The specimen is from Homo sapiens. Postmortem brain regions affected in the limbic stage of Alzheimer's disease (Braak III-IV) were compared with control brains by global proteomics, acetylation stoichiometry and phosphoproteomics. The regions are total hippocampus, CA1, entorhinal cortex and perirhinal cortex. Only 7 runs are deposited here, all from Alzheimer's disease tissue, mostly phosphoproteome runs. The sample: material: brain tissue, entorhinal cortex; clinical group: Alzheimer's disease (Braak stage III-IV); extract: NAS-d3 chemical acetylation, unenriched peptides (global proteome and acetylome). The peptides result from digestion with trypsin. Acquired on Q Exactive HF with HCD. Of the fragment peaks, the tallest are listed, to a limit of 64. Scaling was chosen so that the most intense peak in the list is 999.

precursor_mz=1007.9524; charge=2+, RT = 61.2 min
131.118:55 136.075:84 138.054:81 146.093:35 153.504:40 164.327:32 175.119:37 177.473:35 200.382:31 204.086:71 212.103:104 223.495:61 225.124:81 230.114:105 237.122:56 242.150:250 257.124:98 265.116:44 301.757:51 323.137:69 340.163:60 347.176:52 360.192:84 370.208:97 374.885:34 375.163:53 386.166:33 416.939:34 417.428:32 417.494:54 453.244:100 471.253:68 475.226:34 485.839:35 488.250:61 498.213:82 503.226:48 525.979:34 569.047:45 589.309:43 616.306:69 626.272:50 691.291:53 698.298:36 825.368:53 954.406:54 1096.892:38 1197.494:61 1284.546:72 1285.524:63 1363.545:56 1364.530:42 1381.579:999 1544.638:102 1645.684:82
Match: IQQTYPSGGEEQAQYC(+57.02)R
ID confidence: firm, 99%
Modifications: carbamidomethylation on C16
Error: +2.6 ppm
Share of listed intensity explained: 63%
Protein's organism: Homo sapiens
Measured neutral mass: 2013.890 Da
Termini: one end was not made by the enzyme
Fragment assignments:
m/z 136.08: imm. Y
m/z 175.12: y1
m/z 212.10: internal-QT-H2O
m/z 225.12: b2-NH3
m/z 230.11: internal-QT
m/z 237.12: internal-TY-CO
m/z 242.15: b2
m/z 257.12: internal-QQ
m/z 265.12: internal-TY
m/z 370.21: b3
m/z 453.24: b4-H2O
m/z 471.25: b4
m/z 498.21: y3
m/z 616.31: b5-H2O
m/z 626.27: y4
m/z 691.29: y12²⁺
m/z 825.37: y6
m/z 954.41: y7
m/z 1197.49: y10
m/z 1381.58: y12
m/z 1544.64: y13
m/z 1645.68: y14